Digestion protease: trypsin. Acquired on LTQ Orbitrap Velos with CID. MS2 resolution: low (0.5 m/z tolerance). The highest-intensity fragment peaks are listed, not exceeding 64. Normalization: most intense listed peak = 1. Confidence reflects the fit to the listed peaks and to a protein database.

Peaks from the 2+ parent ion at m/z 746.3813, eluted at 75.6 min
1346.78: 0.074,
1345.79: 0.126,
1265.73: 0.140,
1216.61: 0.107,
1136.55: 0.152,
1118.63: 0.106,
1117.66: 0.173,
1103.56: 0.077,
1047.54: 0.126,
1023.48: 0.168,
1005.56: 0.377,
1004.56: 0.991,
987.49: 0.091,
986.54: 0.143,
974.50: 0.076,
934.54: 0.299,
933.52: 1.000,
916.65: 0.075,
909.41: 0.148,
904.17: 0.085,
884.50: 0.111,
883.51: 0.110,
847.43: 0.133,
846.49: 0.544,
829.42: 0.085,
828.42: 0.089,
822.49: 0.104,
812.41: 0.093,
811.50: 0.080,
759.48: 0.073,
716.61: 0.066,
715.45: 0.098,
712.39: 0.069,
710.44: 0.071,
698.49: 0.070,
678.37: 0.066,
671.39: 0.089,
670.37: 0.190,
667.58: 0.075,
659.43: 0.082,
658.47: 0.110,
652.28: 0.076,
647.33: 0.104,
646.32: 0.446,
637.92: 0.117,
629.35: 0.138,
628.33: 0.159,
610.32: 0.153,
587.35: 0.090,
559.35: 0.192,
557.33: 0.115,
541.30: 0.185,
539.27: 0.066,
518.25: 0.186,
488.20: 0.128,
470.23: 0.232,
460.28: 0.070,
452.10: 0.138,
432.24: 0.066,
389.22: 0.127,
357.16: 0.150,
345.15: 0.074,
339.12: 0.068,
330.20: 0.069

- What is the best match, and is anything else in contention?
  SASEIASLSQELEK
P(correct): 0.98

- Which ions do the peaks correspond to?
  [(357.16, "b4-H2O"), (389.22, "y3"), (460.28, "a5"), (470.23, "b5-H2O"), (488.20, "b5"), (518.25, "y4"), (541.30, "b6-H2O"), (559.35, "b6"), (628.33, "b7-H2O or y5-H2O"), (646.32, "y5 or b7"), (667.58, "y12 2+"), (715.45, "y6-H2O"), (759.48, "b8"), (828.42, "b9-H2O"), (846.49, "y7"), (847.43, "y7 isotope"), (933.52, "y8"), (934.54, "y8 isotope"), (974.50, "b10"), (986.54, "y9-H2O"), (1004.56, "y9"), (1005.56, "y9 isotope"), (1103.56, "b11"), (1117.66, "y10"), (1118.63, "y10 isotope"), (1216.61, "b12"), (1345.79, "b13"), (1346.78, "b13 isotope")]